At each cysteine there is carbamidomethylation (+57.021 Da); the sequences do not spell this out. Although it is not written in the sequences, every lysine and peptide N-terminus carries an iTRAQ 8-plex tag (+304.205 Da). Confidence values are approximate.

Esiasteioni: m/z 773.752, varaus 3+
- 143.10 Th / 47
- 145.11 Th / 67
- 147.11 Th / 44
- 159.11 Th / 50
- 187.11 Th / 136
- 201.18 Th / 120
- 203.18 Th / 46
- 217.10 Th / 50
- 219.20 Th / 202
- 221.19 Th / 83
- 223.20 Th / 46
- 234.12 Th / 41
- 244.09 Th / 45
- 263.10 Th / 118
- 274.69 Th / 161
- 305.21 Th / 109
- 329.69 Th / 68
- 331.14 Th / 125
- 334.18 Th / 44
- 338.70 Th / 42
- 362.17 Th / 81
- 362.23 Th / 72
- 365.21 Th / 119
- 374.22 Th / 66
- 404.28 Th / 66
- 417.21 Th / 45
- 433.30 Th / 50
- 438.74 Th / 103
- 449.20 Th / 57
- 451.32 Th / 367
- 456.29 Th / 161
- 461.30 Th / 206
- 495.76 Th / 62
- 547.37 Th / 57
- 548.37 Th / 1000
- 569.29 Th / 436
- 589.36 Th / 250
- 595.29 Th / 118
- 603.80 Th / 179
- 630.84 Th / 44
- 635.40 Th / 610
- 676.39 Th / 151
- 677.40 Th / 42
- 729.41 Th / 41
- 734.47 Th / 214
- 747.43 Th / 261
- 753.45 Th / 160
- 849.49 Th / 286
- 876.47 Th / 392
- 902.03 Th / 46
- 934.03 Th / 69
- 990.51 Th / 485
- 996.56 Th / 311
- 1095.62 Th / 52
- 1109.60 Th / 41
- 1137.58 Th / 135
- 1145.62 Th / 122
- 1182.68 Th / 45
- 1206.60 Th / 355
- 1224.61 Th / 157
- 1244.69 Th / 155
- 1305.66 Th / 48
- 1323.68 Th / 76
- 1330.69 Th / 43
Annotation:
int(SV-CO) 159.11
int(SV) 187.11
int(EN) 244.09
int(FD) 263.10
y2++ 274.69
intact tag 305.21
int(VFD) 362.17
b1 362.23
a2 433.30
int(SVFD) 449.20
y1 451.32
b2 461.30
y2 548.37
b3 589.36
y3 635.40
b4 676.39
y4 734.47
b5 747.43
y5 849.49
b6 876.47
b7 990.51
y6 996.56
b8 1137.58
b9-H2O 1206.60
b9 1224.61
b10-H2O 1305.66
b10 1323.68
Sequence: GVQSAENFSVFDVSPK 99%
Elemental formula: C90[13C]14H163N25[15N]2O32
Theoretical neutral mass: 2318.2368 Da
Intensity explained: 65%
Bond coverage: 15 of 15
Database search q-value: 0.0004
Source protein: Pyrroline-5-carboxylate reductase catalytic N-terminal domain-containing protein (PTTT1_LOCUS34427, A0A8J9X5J1)
Position in protein: 22-37
Species: Phaeodactylum tricornutum
Residues whose order the peaks leave open: none

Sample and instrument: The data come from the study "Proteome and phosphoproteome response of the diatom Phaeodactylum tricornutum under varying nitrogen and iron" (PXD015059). The sample is from Phaeodactylum tricornutum. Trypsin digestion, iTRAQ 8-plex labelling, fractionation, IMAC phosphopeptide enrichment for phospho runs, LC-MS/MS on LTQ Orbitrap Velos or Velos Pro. Experimental condition: material: cells. The sample was digested using trypsin. Source instrument: LTQ Orbitrap Velos.